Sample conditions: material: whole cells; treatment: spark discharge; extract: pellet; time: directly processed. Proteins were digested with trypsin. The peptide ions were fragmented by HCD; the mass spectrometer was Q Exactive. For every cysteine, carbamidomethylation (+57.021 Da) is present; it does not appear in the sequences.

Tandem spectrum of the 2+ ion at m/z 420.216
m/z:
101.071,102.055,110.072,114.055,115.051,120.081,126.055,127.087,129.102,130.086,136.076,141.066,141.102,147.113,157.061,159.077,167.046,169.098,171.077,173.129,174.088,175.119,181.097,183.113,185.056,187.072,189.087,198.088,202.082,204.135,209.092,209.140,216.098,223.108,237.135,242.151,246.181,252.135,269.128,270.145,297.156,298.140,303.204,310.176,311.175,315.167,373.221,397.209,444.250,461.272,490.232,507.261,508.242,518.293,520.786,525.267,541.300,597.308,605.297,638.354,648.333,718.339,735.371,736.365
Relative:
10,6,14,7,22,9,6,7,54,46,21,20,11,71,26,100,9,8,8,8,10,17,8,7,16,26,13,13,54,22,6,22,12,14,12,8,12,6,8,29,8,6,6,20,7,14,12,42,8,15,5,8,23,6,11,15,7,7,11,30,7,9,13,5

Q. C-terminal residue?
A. Lysine (K).

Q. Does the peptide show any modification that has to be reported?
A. No, none to report.

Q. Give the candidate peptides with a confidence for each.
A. SNLQSYK
Assignment confidence: near certain

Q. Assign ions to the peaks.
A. 101.071 immonium Q | 129.102 y1-H2O | 130.086 y1-NH3 | 136.076 immonium Y | 147.113 y1 | 174.088 a2 | 185.056 b2-NH3 | 202.082 b2 | 297.156 b3-H2O | 298.140 b3-NH3 | 310.176 y2 | 315.167 b3 | 397.209 y3 | 507.261 y4-H2O | 508.242 y4-NH3 | 525.267 y4 | 638.354 y5 | 735.371 y6-NH3

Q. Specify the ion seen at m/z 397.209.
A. The identity of the m/z 397.209 peak is y3: the last 3 residues (SYK), charge 1+.